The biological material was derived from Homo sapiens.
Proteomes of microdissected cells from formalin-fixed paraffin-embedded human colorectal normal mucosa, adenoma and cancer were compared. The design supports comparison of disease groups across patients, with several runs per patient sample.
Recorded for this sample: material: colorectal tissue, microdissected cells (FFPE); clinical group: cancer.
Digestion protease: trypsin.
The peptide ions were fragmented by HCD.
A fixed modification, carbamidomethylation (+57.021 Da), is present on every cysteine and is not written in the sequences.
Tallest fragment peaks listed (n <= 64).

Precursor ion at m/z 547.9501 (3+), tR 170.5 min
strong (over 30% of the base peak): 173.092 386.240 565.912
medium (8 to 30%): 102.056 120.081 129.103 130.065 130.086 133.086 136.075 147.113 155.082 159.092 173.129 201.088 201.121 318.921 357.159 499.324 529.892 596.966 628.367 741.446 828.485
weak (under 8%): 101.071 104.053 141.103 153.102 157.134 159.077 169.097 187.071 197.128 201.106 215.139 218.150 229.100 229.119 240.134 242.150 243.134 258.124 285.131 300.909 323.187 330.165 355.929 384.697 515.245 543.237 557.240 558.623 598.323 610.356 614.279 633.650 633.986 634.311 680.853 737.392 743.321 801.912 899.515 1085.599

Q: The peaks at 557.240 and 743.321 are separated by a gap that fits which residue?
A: The two peaks differ by 186.081; this matches tryptophan (W), residue mass 186.079.

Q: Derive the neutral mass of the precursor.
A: The calculation (m/z − 1.00728) × 3 returns 1640.828 Da.

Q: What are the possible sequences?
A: AEPMQWASLELPAAK [high, 99%]

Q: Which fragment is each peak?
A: imm(Q) 101.071, imm(E) 102.056, imm(M) 104.053, y1-H2O 129.103, y1-NH3 130.086, y1 147.113, imm(W) 159.092, a2 173.092, b2 201.088, y2-NH3 201.121, y2 218.150, PAA internal 240.134, SLE internal 330.165, PMQ internal 357.159, y4 386.240, y5 499.324, PMQW internal 543.237, b5 557.240, y11-H2O++ 598.323, y6-H2O 610.356, PMQWA internal 614.279, y6 628.367, y7 741.446, b6 743.321, y8 828.485, y9 899.515, y10 1085.599

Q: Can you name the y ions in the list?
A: y1, y2, y4, y5, y6, y7, y8, y9 and y10.

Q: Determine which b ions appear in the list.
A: b2, b5 and b6.